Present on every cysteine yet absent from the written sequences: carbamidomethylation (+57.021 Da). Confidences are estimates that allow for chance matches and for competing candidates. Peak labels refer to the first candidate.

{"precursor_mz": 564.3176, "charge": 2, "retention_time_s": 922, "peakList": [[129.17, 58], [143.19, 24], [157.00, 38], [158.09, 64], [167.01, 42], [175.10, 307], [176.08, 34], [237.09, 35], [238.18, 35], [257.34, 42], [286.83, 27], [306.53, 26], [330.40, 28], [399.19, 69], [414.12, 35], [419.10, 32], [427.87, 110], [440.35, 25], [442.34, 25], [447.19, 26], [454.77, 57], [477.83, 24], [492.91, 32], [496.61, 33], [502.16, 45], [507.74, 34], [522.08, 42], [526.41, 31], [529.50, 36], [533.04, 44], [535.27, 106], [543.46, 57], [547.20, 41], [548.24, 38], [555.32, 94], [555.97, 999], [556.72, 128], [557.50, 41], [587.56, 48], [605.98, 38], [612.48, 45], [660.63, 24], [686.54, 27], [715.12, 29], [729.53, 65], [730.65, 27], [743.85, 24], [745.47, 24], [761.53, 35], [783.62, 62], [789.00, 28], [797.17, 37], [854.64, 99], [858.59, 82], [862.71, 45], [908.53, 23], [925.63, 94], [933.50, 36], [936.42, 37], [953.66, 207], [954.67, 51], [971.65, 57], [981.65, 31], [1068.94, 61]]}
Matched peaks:
175.10  y1 +R
729.53  y8
858.59  y9 +E
971.65  y10 +L
612.48  b6
783.62  b8 +GN
854.64  b9 +A
427.87  b9++
953.66  b10 +V
257.34  y2-NH3
129.17  a1
925.63  a10
555.32  parent-H2O++
730.65  y8 M+1
Best match: RLEAAAGNAVR - 99%
Intensity explained: 31%; Protein's organism: Methylorubrum extorquens

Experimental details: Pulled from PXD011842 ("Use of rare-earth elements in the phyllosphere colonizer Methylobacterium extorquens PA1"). Species sampled: Methylorubrum extorquens PA1. The sample: strain: PA1; material: bacterial cells. Digest: trypsin. Instrument and fragmentation method: Orbitrap Fusion, HCD. Fragment tolerance: 0.5 m/z.